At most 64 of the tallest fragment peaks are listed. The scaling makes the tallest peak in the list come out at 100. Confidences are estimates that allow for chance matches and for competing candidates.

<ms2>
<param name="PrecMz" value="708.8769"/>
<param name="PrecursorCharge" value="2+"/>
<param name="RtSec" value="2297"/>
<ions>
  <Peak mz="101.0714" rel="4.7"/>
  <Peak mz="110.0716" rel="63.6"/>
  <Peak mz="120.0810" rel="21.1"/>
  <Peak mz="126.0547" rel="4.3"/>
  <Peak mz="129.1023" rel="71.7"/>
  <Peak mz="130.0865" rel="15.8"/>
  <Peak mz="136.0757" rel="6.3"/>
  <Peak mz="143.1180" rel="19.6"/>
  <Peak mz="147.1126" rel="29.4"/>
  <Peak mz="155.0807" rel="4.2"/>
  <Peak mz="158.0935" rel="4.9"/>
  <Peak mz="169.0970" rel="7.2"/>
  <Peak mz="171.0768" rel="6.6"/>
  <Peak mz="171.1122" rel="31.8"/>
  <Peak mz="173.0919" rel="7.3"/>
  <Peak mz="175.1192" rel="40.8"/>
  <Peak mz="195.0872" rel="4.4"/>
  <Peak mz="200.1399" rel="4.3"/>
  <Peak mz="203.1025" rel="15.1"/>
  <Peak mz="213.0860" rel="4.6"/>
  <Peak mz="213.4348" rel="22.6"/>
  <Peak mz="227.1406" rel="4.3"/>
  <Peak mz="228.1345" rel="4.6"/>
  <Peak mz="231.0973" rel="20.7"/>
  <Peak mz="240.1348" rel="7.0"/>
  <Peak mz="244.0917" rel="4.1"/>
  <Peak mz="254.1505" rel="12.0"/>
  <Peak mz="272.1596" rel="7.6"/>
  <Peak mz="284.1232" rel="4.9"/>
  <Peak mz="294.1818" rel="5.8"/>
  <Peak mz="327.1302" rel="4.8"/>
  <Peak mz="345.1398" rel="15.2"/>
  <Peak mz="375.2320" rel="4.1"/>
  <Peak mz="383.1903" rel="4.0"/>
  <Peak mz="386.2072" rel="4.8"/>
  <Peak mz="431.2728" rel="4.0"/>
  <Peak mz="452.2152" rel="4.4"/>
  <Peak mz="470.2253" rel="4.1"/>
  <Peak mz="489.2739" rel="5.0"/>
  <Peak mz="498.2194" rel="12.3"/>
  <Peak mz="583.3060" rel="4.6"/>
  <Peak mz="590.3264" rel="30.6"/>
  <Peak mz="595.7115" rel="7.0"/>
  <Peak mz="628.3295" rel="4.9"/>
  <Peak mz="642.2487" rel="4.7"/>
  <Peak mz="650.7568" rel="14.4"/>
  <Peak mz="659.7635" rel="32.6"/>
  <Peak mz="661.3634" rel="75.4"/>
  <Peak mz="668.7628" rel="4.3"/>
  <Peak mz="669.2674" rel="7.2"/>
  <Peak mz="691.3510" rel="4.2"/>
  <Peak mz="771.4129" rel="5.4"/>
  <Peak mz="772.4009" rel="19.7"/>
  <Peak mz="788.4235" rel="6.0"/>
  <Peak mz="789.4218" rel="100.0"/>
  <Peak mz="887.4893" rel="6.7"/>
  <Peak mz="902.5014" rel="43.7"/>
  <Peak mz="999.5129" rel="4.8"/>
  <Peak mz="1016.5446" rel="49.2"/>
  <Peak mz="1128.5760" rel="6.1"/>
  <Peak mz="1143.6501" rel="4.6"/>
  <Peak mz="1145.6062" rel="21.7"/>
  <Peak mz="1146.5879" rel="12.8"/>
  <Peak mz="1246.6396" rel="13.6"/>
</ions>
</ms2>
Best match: VATENLQATNSIR
Probability correct: 99%
Calculated monoisotopic mass: 1415.7369 Da | Mass error: +1.7 ppm | Bonds covered: 10 of 12 | Protein match: 14-3-3 domain-containing protein (DPMN_062437, A0A9D4C8W1) | Protein positions: 154-166 | Species: Dreissena polymorpha | Neutral mass: 1415.739 Da | Residues the ladder does not order: V1-A2, S11-I12
Ions assigned: Imm-Q = 101.0714, a2 = 143.1180, int. AT-H2O = 155.0807, y1-NH3 = 158.0935, b2 = 171.1122, int. AT = 173.0919, y1 = 175.1192, int. NL-CO = 200.1399, int. TE-CO = 203.1025, int. TE-H2O = 213.0860, int. NL = 228.1345, int. TE = 231.0973, int. EN = 244.0917, b3-H2O = 254.1505, b3 = 272.1596, int. TEN-H2O = 327.1302, int. TEN = 345.1398, y3 = 375.2320, b4-H2O = 383.1903, y7-H2O^2+ = 386.2072, y4 = 489.2739, b5-NH3 = 498.2194, y5 = 590.3264, b6 = 628.3295, y6 = 661.3634, y7-H2O = 771.4129, y7-NH3 = 772.4009, y7 = 789.4218, y8 = 902.5014, y9-NH3 = 999.5129, y9 = 1016.5446, y10-NH3 = 1128.5760, y10 = 1145.6062, y11 = 1246.6396

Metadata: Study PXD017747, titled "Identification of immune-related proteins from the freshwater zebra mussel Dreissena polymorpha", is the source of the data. Organism(s): Dreissena polymorpha. Digestion enzyme: trypsin. Acquisition was done on Q Exactive HF.